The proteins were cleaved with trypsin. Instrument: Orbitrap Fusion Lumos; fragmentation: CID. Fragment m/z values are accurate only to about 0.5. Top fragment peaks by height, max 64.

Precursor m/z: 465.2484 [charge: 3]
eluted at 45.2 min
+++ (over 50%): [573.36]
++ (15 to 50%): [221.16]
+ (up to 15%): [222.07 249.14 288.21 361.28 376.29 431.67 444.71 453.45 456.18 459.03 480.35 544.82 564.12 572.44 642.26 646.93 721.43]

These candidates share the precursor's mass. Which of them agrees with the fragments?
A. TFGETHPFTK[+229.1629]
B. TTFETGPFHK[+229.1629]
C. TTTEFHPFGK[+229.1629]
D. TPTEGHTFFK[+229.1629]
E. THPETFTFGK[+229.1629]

A - TFGETHPFTK[+229.1629].

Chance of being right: 99%
Fragment annotation:
m/z 573.36: y8^2
m/z 221.16: a2
m/z 249.14: b2
m/z 646.93: y9^2
m/z 361.28: y4^2
m/z 480.35: y6^2
m/z 431.67: y9^3